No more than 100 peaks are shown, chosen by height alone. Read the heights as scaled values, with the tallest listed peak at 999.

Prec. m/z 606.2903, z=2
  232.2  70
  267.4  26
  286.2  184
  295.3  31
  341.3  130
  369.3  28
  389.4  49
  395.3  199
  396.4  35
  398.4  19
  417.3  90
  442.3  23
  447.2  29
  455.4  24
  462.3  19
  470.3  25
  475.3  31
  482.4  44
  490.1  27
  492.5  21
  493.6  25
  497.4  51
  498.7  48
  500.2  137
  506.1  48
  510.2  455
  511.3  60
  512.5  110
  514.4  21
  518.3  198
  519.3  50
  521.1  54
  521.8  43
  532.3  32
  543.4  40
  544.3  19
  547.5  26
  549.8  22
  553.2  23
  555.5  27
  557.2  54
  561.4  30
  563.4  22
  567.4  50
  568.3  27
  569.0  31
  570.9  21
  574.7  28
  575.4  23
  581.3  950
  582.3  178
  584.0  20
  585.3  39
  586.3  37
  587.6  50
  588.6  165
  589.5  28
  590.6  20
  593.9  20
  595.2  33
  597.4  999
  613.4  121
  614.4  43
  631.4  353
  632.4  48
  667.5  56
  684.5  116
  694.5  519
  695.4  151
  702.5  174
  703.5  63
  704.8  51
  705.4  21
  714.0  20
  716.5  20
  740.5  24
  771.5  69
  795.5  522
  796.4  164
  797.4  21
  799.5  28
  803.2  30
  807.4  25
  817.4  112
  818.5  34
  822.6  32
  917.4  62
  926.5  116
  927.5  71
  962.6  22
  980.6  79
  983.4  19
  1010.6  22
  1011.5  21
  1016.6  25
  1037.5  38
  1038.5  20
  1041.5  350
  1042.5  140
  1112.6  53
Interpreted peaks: 232.2 y2 +GR; 395.3 y3 +Y; 510.2 y4 +D; 581.3 y5 +A; 694.5 y6 +L; 795.5 y7 +T; 926.5 y8 +M; 1041.5 y9 +D; 1112.6 y10 +A; 286.2 b3 +VAD; 417.3 b4 +M; 518.3 b5 +T; 631.4 b6 +L; 702.5 b7 +A; 817.4 b8 +D; 980.6 b9 +Y; 1037.5 b10 +G; 563.4 y5-H2O; 512.5 y9-H2O 2+; 500.2 b5-H2O; 613.4 b6-H2O; 684.5 b7-H2O; 799.5 b8-H2O; 962.6 b9-H2O; 597.4 prec-H2O 2+; 396.4 y3 13C; 511.3 y4 13C; 519.3 b5 13C; 582.3 y5 13C; 614.4 b6-H2O 13C; 632.4 b6 13C; 695.4 y6 13C; 703.5 b7 13C; 796.4 y7 13C; 818.5 b8 13C; 927.5 y8 13C; 1038.5 b10 13C; 1042.5 y9 13C
Leading candidate: VADMTLADYGR - 99%
Modified residues: none
Molecular formula: C51H82N14O18S
Calculated mass: 1210.5652 Da
Precursor error: +0.7 ppm
Intensity explained: 76%
Observed mass: 1210.566 Da

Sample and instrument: Species in the dataset: Bathymodiolus thermophilus and Bathymodiolus azoricus. Sample details: material: gill tissue. The proteins had been digested by trypsin. Expect fragment mass errors of up to 0.5 m/z.